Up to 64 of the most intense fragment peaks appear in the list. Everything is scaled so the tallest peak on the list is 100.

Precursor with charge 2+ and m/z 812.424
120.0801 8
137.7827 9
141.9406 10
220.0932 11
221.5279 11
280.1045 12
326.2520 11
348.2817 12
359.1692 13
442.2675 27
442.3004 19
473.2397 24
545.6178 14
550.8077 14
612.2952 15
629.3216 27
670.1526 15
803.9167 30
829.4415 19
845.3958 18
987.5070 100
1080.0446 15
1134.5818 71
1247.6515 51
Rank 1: QTFLFSATVPEEVR 0.90
Chemical formula: C74H114N18O23; Bond coverage: 5 of 13; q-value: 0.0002; Neutral mass: 1622.833 Da; Order not shown by the fragments: Q1-F3, S6-A7, T8-V9, P10-R14
Labelled peaks: imm. F = 120.0801, b3-H2O = 359.1692, b4-NH3 = 473.2397, y5-NH3 = 612.2952, y5 = 629.3216, precursor-NH3^2+ = 803.9167, y7 = 829.4415, y9 = 987.5070, y10 = 1134.5818, y11 = 1247.6515

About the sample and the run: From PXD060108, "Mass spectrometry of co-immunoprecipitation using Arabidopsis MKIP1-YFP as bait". The sample was obtained from Arabidopsis thaliana. Peptides were generated by digestion with trypsin. The measurements were made on Q Exactive. The software merged each recognised isotope cluster into one peak at charge 1.